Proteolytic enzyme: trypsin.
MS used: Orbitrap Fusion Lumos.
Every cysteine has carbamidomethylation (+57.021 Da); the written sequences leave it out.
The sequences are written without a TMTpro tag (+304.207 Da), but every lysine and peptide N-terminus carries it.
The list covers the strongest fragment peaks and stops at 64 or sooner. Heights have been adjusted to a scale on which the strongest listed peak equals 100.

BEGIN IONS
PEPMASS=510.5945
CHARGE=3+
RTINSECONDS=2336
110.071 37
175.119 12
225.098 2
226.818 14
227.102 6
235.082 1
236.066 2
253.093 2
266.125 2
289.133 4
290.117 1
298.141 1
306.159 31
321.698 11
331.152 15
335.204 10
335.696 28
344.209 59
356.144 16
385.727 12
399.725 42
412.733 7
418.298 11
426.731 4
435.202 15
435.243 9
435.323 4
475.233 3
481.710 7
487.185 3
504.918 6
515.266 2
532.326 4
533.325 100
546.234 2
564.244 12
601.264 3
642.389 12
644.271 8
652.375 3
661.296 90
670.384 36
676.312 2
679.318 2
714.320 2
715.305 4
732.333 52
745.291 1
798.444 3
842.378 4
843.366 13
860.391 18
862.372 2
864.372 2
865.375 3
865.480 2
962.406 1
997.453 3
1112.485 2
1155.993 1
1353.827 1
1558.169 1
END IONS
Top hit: LDHQAPEEMR
Confidence in the match: very high, 99%
PTMs: only the fixed ones | Chemical formula: C58[13C]7H105N17[15N]2O21S | Error: -0.8 ppm | Intensity explained: 79% | Backbone bonds with an ion: 9 of 9 | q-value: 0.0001 | Precursor neutral mass: 1528.762 Da | Order not shown by the fragments: none
Fragment assignments:
175.119 y1+
306.159 y2+
435.202 y3+
564.244 y4+
661.296 y5+
331.152 y5++
732.333 y6+
860.391 y7+
997.453 y8+
1112.485 y9+
418.298 b1+
533.325 b2+
670.384 b3+
335.696 b3++
798.444 b4+
399.725 b4++
435.243 b5++
289.133 y2-NH3+
546.234 y4-H2O+
644.271 y5-NH3+
714.320 y6-H2O+
715.305 y6-NH3+
842.378 y7-H2O+
843.366 y7-NH3+
652.375 b3-H2O+
426.731 b5-NH3++
642.389 a3+
504.918 precursor-NH3+++
225.098 int(DH-CO)
227.102 int(PE)
253.093 int(DH)
266.125 int(HQ)
298.141 int(APE)
356.144 int(PEE)
487.185 int(PEEM)
110.071 immonium H